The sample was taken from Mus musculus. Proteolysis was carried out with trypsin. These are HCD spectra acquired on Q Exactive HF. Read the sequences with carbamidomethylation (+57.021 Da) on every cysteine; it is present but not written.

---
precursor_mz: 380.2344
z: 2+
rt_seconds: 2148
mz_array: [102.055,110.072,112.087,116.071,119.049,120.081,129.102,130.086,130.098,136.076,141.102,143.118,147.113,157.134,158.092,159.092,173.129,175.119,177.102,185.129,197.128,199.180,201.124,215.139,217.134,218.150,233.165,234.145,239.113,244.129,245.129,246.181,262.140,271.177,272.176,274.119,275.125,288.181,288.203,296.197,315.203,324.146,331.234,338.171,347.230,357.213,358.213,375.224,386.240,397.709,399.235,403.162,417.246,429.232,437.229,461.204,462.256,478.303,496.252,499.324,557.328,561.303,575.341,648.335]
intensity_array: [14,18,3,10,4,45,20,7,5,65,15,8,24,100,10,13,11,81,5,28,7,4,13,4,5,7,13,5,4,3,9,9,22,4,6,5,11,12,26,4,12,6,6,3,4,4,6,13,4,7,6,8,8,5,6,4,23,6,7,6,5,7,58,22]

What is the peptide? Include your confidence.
{"AILSLDK": 0.98}

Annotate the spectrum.
y1 147.113, y2 262.140, y3 375.224, y4 462.256, y5 575.341, b2 185.129, y1-H2O 129.102, y1-NH3 130.086, y2-H2O 244.129, y3-H2O 357.213, y5-H2O 557.328, a2 157.134, internal LSLD 429.232

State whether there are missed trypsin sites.
No missed cleavages.

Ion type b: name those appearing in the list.
b2.